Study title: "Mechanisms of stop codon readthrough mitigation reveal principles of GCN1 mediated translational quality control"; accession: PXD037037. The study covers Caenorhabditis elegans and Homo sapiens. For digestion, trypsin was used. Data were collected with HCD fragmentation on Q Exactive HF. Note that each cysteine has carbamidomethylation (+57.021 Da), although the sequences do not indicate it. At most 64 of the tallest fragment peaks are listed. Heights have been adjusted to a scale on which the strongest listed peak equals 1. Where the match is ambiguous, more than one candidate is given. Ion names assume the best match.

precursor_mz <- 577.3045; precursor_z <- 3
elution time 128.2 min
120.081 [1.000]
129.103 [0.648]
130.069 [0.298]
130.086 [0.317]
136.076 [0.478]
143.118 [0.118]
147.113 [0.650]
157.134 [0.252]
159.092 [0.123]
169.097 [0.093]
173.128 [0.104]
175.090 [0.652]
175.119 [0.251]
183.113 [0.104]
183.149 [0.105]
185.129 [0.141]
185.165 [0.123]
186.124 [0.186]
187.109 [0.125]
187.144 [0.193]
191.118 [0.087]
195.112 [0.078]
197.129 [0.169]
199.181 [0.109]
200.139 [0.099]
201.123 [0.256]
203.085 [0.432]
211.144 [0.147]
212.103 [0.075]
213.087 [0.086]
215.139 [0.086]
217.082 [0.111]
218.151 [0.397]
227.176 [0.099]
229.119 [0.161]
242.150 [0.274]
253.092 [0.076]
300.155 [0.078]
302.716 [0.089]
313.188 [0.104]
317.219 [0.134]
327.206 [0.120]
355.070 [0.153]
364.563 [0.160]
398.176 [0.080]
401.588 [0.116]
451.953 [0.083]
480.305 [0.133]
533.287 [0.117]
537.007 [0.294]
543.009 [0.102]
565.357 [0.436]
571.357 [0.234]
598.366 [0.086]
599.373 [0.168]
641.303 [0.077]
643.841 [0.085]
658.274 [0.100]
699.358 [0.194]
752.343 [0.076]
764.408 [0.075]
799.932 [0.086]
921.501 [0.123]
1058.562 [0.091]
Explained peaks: 147.113 (y1), 218.151 (y2), 317.219 (y3), 533.287 (y5), 921.501 (y8), 1058.562 (y9), 643.841 (y11++), 764.408 (y13++), 799.932 (y14++), 203.085 (b2), 129.103 (y1-H2O), 130.086 (y1-NH3), 200.139 (y2-H2O), 201.123 (y2-NH3), 699.358 (y12-NH3++), 175.090 (a2), 300.155 (internal-EVA), 313.188 (internal-ALQ), 120.081 (F immonium)
Ranked matches:
1) MALQIDHFQISEVAK (confident, 99%)
Modifications: none
Formula: C77H124N20O23S
Share of listed intensity explained: 45%
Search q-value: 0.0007
From protein: Intron-binding protein aquarius (emb-4, Q9U1Q7)
Residues: 521-535
Observed mass: 1728.892 Da
Residues whose order the peaks leave open: L3-Q4, I5-D6, F8-I10, S11-E12